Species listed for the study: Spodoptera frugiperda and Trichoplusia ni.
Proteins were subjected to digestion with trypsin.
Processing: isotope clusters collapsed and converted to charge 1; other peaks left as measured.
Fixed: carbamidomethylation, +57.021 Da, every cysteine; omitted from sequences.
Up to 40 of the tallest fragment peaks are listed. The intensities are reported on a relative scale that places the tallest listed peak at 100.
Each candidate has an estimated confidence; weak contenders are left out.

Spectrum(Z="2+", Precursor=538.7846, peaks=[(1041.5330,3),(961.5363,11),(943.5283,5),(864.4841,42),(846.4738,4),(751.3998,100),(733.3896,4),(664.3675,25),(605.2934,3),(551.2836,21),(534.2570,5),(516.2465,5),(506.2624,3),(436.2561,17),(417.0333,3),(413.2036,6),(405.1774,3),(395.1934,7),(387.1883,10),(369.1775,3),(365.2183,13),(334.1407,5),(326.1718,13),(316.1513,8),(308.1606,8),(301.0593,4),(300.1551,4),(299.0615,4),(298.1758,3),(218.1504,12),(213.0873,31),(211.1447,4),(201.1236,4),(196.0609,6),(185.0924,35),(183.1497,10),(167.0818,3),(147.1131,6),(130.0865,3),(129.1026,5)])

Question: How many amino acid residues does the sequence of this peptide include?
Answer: Residues: 10.

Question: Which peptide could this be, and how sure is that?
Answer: DPLSLDAFAK [99%]

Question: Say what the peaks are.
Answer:
- y(1)-H2O, 129.1026
- y(1)-NH3, 130.0865
- y(1), 147.1131
- int. PL-CO, 183.1497
- a(2), 185.0924
- y(2)-NH3, 201.1236
- int. PL, 211.1447
- b(2), 213.0873
- y(2), 218.1504
- a(3), 298.1758
- int. LDA, 300.1551
- b(3)-H2O, 308.1606
- int. SLD, 316.1513
- b(3), 326.1718
- int. DAF, 334.1407
- y(3), 365.2183
- int. SLDA, 387.1883
- b(4)-H2O, 395.1934
- int. DAFA, 405.1774
- b(4), 413.2036
- y(4), 436.2561
- y(5)-NH3, 534.2570
- y(5), 551.2836
- y(6), 664.3675
- y(7)-H2O, 733.3896
- y(7), 751.3998
- y(8)-H2O, 846.4738
- y(8), 864.4841
- y(9)-H2O, 943.5283
- y(9), 961.5363

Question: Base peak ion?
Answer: Ion y(7) is the peak at m/z 751.3998: the last 7 residues (SLDAFAK), charge 1+.

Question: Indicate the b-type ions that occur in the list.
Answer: b2, b3 and b4.